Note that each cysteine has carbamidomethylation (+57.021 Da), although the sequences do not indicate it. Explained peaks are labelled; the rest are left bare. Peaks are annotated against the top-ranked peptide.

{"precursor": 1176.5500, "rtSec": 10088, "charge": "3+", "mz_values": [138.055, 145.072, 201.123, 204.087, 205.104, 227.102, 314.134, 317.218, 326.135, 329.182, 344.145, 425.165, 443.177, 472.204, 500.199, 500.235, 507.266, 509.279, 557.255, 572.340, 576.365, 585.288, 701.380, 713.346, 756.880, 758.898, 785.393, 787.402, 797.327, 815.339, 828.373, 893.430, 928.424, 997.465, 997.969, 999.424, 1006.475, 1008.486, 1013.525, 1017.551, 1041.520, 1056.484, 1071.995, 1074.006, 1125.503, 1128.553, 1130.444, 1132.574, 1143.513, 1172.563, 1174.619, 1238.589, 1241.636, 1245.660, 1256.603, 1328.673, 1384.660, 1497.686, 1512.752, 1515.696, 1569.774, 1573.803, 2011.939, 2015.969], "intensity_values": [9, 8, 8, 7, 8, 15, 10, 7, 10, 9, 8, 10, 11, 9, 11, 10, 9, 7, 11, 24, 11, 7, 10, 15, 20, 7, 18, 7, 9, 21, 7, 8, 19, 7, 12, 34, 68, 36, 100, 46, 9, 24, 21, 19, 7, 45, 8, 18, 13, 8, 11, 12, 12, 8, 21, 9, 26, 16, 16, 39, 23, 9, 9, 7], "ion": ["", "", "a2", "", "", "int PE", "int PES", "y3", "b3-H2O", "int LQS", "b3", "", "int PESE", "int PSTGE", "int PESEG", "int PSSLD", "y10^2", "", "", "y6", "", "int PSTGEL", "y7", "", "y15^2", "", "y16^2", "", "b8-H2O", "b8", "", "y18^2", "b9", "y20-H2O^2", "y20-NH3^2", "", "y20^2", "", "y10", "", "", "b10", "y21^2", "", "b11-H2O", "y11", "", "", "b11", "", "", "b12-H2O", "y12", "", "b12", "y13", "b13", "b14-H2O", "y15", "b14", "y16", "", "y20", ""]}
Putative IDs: {"EVDPSTGELQSLQMPESEGPSSLDPSQEGPTGLK picked at isotope +1": 0.90}
Formula: C147H236N38O60S
Theoretical neutral mass: 3525.6305 Da
Explained intensity: 70%
Bond coverage: 18 of 33
From protein: Sequestosome-1 (SQSTM1, Q13501)
Location: 345-378
Taxon: Homo sapiens
Measured neutral mass: 3526.628 Da (M+1 peak)

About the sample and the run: Material from Homo sapiens was analysed. Sample conditions: strain: RPE-1; material: cells; time: 8 h chase. The protease here was trypsin. Precursor fragmentation: HCD.